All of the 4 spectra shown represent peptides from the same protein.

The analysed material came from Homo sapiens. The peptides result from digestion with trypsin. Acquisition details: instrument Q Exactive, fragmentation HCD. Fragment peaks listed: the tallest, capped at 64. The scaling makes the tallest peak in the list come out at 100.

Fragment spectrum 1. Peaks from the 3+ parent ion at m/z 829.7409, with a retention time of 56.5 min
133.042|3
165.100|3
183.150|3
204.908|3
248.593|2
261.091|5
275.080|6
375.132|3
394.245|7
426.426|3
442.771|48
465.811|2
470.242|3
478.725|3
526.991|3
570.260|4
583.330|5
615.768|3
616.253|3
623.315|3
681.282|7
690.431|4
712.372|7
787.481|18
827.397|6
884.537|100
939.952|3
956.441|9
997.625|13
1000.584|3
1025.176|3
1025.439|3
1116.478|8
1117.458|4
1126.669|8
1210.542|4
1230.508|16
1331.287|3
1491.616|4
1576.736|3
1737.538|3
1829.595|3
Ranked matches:
  IPVC[Carbamidomethyl]IEDEC[Carbamidomethyl]NMELPPAALLFR, high
Matched peaks:
133.042|3 = imm C(cam)
165.100|3 = ?
183.150|3 = a2+
204.908|3 = ?
248.593|2 = ?
261.091|5 = internal ME
275.080|6 = internal C[Carbamidomethyl]N
375.132|3 = internal NME
394.245|7 = y7++
426.426|3 = ?
442.771|48 = y8++
465.811|2 = ?
470.242|3 = b4+
478.725|3 = ?
526.991|3 = ?
570.260|4 = ?
583.330|5 = b5+
615.768|3 = ?
616.253|3 = ?
623.315|3 = ?
681.282|7 = ?
690.431|4 = y6+
712.372|7 = b6+
787.481|18 = y7+
827.397|6 = b7+
884.537|100 = y8+
939.952|3 = ?
956.441|9 = b8+
997.625|13 = y9+
1000.584|3 = ?
1025.176|3 = ?
1025.439|3 = ?
1116.478|8 = b9+
1117.458|4 = ?
1126.669|8 = y10+
1210.542|4 = ?
1230.508|16 = b10+
1331.287|3 = ?
1491.616|4 = ?
1576.736|3 = ?
1737.538|3 = ?
1829.595|3 = ?

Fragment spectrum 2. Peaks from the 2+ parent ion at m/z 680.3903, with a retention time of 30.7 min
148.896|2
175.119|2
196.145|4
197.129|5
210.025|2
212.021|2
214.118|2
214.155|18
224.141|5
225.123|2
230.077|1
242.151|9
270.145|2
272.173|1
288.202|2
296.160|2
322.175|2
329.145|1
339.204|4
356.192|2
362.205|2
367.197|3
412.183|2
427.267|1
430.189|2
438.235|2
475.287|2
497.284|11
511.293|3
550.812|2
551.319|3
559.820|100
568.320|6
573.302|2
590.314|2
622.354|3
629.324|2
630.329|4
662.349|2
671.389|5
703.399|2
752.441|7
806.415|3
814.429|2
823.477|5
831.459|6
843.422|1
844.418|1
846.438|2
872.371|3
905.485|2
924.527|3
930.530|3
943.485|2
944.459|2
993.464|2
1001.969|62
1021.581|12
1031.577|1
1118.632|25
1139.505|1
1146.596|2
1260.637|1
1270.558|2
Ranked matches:
  QLPPTAALAPGAPR, high
Matched peaks:
148.896|2 = ?
175.119|2 = y1+
196.145|4 = ?
197.129|5 = ?
210.025|2 = ?
212.021|2 = ?
214.118|2 = ?
214.155|18 = a2+
224.141|5 = b2-H2O+
225.123|2 = b2-NH3+
230.077|1 = ?
242.151|9 = b2+
270.145|2 = internal PTA
272.173|1 = y2+
288.202|2 = ?
296.160|2 = internal PPT
322.175|2 = b3-NH3+
329.145|1 = ?
339.204|4 = b3+
356.192|2 = ?
362.205|2 = ?
367.197|3 = internal PPTA
412.183|2 = ?
427.267|1 = ?
430.189|2 = ?
438.235|2 = internal PPTAA
475.287|2 = ?
497.284|11 = y5+
511.293|3 = y11++
550.812|2 = y12-H2O++
551.319|3 = internal PPTAAL
559.820|100 = y12++
568.320|6 = y6+
573.302|2 = ?
590.314|2 = ?
622.354|3 = ?
629.324|2 = ?
630.329|4 = ?
662.349|2 = b7-NH3+
671.389|5 = parent-H2O++
703.399|2 = ?
752.441|7 = y8+
806.415|3 = ?
814.429|2 = ?
823.477|5 = y9+
831.459|6 = ?
843.422|1 = ?
844.418|1 = ?
846.438|2 = ?
872.371|3 = ?
905.485|2 = ?
924.527|3 = y10+
930.530|3 = ?
943.485|2 = ?
944.459|2 = ?
993.464|2 = ?
1001.969|62 = ?
1021.581|12 = y11+
1031.577|1 = ?
1118.632|25 = y12+
1139.505|1 = ?
1146.596|2 = ?
1260.637|1 = ?
1270.558|2 = ?

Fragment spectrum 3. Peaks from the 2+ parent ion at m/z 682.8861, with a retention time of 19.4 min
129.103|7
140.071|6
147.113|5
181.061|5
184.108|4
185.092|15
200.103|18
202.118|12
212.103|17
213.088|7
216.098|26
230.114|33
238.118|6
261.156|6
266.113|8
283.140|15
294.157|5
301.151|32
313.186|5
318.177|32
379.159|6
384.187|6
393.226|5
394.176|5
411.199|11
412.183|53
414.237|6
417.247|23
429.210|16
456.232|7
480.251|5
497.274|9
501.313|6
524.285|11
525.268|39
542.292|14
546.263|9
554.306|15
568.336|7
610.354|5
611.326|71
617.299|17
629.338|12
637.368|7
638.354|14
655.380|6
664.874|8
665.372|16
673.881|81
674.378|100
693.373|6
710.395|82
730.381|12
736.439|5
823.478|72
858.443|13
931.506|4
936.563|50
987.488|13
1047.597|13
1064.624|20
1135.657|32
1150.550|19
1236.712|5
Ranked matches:
  QTAQLIVGHVGNK, high
Matched peaks:
129.103|7 = y1-H2O+
140.071|6 = ?
147.113|5 = y1+
181.061|5 = ?
184.108|4 = ?
185.092|15 = ?
200.103|18 = internal AQ
202.118|12 = a2+
212.103|17 = b2-H2O+
213.088|7 = b2-NH3+
216.098|26 = ?
230.114|33 = b2+
238.118|6 = ?
261.156|6 = y2+
266.113|8 = ?
283.140|15 = b3-H2O+
294.157|5 = internal VGH
301.151|32 = b3+
313.186|5 = internal AQL
318.177|32 = y3+
379.159|6 = ?
384.187|6 = ?
393.226|5 = internal VGHV
394.176|5 = ?
411.199|11 = b4-H2O+
412.183|53 = b4-NH3+
414.237|6 = internal TAQL
417.247|23 = y4+
429.210|16 = b4+
456.232|7 = ?
480.251|5 = ?
497.274|9 = ?
501.313|6 = ?
524.285|11 = b5-H2O+
525.268|39 = b5-NH3+
542.292|14 = b5+
546.263|9 = ?
554.306|15 = y5+
568.336|7 = y11++
610.354|5 = ?
611.326|71 = y6+
617.299|17 = ?
629.338|12 = ?
637.368|7 = b6-H2O+
638.354|14 = b6-NH3+
655.380|6 = b6+
664.874|8 = ?
665.372|16 = ?
673.881|81 = parent-H2O++
674.378|100 = parent-NH3++
693.373|6 = y7-NH3+
710.395|82 = y7+
730.381|12 = ?
736.439|5 = b7-H2O+
823.478|72 = y8+
858.443|13 = ?
931.506|4 = b9-NH3+
936.563|50 = y9+
987.488|13 = ?
1047.597|13 = b10+
1064.624|20 = y10+
1135.657|32 = y11+
1150.550|19 = ?
1236.712|5 = y12+

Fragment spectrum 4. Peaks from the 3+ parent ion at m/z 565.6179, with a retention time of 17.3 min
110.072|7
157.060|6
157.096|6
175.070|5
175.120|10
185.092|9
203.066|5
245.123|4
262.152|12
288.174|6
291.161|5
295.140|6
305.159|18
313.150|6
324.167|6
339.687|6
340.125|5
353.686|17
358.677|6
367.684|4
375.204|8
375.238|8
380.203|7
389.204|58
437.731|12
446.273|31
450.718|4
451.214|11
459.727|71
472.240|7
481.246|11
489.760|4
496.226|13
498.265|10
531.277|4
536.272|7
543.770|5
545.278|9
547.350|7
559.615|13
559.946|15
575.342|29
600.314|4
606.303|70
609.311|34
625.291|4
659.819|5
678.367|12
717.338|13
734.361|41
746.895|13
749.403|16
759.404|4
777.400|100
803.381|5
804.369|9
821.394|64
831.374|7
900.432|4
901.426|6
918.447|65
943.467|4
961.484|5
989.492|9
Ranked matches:
  SDHRLPAPSQC[Carbamidomethyl]ALSR, high
Matched peaks:
110.072|7 = imm H
157.060|6 = ?
157.096|6 = internal PS-CO
175.070|5 = a2+
175.120|10 = y1+
185.092|9 = internal PS
203.066|5 = b2+
245.123|4 = y2-NH3+
262.152|12 = y2+
288.174|6 = ?
291.161|5 = ?
295.140|6 = y5-NH3++
305.159|18 = b5++
313.150|6 = internal PSQ
324.167|6 = ?
339.687|6 = ?
340.125|5 = b3+
353.686|17 = b6++
358.677|6 = y6-H2O++
367.684|4 = y6++
375.204|8 = ?
375.238|8 = y3+
380.203|7 = b7-H2O++
389.204|58 = b7++
437.731|12 = b8++
446.273|31 = y4+
450.718|4 = y8-H2O++
451.214|11 = y8-NH3++
459.727|71 = y8++
472.240|7 = b9-H2O++
481.246|11 = b9++
489.760|4 = ?
496.226|13 = b4+
498.265|10 = y13+++
531.277|4 = ?
536.272|7 = b10-H2O++
543.770|5 = y10++
545.278|9 = b10++
547.350|7 = ?
559.615|13 = parent-H2O+++
559.946|15 = parent-NH3+++
575.342|29 = ?
600.314|4 = y11++
606.303|70 = y5+
609.311|34 = b5+
625.291|4 = b11++
659.819|5 = ?
678.367|12 = y12++
717.338|13 = ?
734.361|41 = y6+
746.895|13 = y13++
749.403|16 = a7+
759.404|4 = ?
777.400|100 = b7+
803.381|5 = y7-H2O+
804.369|9 = y7-NH3+
821.394|64 = y7+
831.374|7 = ?
900.432|4 = y8-H2O+
901.426|6 = y8-NH3+
918.447|65 = y8+
943.467|4 = b9-H2O+
961.484|5 = b9+
989.492|9 = y9+

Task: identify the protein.
Constitutive coactivator of PPAR-gamma-like protein 2 (FAM120C, Q9NX05).

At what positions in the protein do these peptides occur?
QLPPTAALAPGAPR (42-55), QTAQLIVGHVGNK (192-204), IPVCIEDECNMELPPAALLFR (635-655), SDHRLPAPSQCALSR (1046-1060).

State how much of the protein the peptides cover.
Coverage by residue: 63 of 1096 (6%).